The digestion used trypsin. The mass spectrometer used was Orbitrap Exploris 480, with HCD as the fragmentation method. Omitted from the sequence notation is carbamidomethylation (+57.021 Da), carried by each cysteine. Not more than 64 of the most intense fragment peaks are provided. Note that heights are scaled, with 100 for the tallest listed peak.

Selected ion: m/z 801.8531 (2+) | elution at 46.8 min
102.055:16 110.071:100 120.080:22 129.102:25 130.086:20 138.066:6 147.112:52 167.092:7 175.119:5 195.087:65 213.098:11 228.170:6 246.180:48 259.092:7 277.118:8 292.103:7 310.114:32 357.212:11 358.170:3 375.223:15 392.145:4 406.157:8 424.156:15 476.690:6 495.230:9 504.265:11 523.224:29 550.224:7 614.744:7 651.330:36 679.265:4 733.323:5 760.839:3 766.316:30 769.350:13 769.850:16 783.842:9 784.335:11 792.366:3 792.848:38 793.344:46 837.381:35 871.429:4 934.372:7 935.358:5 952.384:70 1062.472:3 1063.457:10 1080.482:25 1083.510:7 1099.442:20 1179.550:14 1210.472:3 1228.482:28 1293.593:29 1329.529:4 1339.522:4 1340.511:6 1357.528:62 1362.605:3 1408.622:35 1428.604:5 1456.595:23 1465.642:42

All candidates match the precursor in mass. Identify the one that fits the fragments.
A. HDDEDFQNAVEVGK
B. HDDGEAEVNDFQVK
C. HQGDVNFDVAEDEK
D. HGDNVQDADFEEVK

Candidate D, HGDNVQDADFEEVK.

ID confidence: very high
Peak identities: imm(E) = 102.055; imm(H) = 110.071; imm(F) = 120.080; y_1-H2O+ = 129.102; y_1-NH3+ = 130.086; y_1+ = 147.112; a_2+ = 167.092; b_2+ = 195.087; y_2-H2O+ = 228.170; y_2+ = 246.180; int EE = 259.092; int FE = 277.118; b_3-H2O+ = 292.103; b_3+ = 310.114; y_3-H2O+ = 357.212; y_3+ = 375.223; int DFE = 392.145; int FEE = 406.157; b_4+ = 424.156; b_9++ = 476.690; a_5+ = 495.230; y_4+ = 504.265; b_5+ = 523.224; b_10++ = 550.224; b_11++ = 614.744; y_5+ = 651.330; b_12++ = 679.265; y_13++ = 733.323; b_7+ = 766.316; prec-H2O++ = 792.848; prec-NH3++ = 793.344; y_9-H2O+ = 1062.472; y_9-NH3+ = 1063.457; y_9+ = 1080.482; b_10+ = 1099.442; y_10+ = 1179.550; b_11-H2O+ = 1210.472; b_11+ = 1228.482; y_11+ = 1293.593; a_12+ = 1329.529; b_12-H2O+ = 1339.522; b_12-NH3+ = 1340.511; b_12+ = 1357.528; y_12+ = 1408.622; a_13+ = 1428.604; b_13+ = 1456.595; y_13+ = 1465.642